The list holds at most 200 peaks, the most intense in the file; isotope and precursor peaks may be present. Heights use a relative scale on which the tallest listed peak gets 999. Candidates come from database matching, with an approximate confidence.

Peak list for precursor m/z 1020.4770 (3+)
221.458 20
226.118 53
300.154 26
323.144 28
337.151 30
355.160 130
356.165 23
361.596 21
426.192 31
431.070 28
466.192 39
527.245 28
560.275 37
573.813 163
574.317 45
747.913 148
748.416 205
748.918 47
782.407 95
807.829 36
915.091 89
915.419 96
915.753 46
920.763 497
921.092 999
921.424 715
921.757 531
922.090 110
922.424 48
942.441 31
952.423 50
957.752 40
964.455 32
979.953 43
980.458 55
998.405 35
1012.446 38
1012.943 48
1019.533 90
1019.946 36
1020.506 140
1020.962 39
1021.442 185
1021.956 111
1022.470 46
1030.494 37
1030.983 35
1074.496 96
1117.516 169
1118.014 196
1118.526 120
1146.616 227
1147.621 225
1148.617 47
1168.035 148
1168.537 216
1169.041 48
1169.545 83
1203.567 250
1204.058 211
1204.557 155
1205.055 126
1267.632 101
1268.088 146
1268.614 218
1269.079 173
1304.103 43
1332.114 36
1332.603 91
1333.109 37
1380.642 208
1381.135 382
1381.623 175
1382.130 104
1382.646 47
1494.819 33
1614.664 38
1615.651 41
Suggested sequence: VAEPGAEATSSTGEESGSEHPPAVPMHNKR
Assignment confidence: 90%
PTMs: none; Chemical formula: C126H199N39O48S; Mass error: +1.3 ppm; Explained intensity: 61%; Bond coverage: 10 of 29; Protein's organism: Homo sapiens
Assignments: 782.407 = y6; 1146.616 = y10; 573.813 = y10 2+; 979.953 = y18 2+; 1030.494 = y19 2+; 1117.516 = y21 2+; 1168.035 = y22 2+; 1203.567 = y23 2+; 1268.088 = y24 2+; 1332.114 = y26 2+; 1380.642 = y27 2+; 920.763 = y27 3+; 300.154 = b3; 942.441 = y17-H2O 2+; 226.118 = internal PGA; 355.160 = internal AEPG; 527.245 = internal PGAEAT; 356.165 = internal AEPG iso1; 574.317 = y10 2+ iso1; 921.092 = y27 3+ iso1; 921.424 = y27 3+ iso2; 921.757 = y27 3+ iso3; 980.458 = y18 2+ iso1; 1118.014 = y21 2+ iso1; 1147.621 = y10 iso1; 1148.617 = y10 iso2; 1168.537 = y22 2+ iso1; 1169.041 = y22 2+ iso2; 1169.545 = y22 2+ iso3; 1381.135 = y27 2+ iso1

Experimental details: The sample was prepared from Homo sapiens. Sample details: method: label-free. The protein sample was treated with trypsin for digestion. These are HCD spectra.